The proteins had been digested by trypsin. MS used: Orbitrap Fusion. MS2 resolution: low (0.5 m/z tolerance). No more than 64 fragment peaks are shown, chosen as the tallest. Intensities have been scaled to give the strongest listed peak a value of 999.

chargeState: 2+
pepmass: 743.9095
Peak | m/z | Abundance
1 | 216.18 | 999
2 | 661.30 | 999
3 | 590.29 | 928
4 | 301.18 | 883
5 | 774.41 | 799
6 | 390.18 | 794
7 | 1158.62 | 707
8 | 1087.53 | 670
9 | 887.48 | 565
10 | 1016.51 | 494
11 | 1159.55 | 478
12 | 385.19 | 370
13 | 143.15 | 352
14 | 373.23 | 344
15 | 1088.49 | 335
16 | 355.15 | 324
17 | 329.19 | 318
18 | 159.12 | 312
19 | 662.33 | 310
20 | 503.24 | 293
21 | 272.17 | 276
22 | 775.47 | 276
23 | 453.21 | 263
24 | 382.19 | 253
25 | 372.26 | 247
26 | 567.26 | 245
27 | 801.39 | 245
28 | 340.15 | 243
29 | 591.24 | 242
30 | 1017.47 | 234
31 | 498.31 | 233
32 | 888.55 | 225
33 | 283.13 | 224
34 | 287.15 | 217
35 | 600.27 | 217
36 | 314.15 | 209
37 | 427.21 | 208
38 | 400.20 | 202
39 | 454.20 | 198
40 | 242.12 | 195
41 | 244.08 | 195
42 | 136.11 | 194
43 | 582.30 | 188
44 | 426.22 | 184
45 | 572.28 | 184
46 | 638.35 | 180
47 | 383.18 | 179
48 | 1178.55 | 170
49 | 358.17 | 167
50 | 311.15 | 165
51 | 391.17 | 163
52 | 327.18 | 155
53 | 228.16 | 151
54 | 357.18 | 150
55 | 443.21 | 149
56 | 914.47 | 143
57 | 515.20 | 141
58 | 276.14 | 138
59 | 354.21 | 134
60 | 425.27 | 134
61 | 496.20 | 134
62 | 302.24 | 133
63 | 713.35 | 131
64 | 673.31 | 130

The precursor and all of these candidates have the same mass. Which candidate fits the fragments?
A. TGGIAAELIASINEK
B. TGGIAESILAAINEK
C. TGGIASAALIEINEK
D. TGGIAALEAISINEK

Best fit: A

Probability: 99%
Annotation: 159.12 = b2 | 216.18 = b3 | 276.14 = y2 | 301.18 = a4 | 311.15 = b4-18 | 329.19 = b4 | 372.26 = a5 or y3-18 | 382.19 = b5-18 | 390.18 = y3 | 391.17 = y3 iso1 | 400.20 = b5 | 443.21 = a6 | 453.21 = b6-18 | 503.24 = y4 | 572.28 = y5-18 or a7 | 582.30 = b7-18 | 590.29 = y5 | 591.24 = y5 iso1 | 600.27 = b7 | 661.30 = y6 | 662.33 = y6 iso1 | 713.35 = b8 | 774.41 = y7 | 775.47 = y7 iso1 | 887.48 = y8 | 888.55 = y8 iso1 | 1016.51 = y9 | 1017.47 = y9 iso1 | 1087.53 = y10 | 1088.49 = y10 iso1 | 1158.62 = y11 | 1159.55 = y11 iso1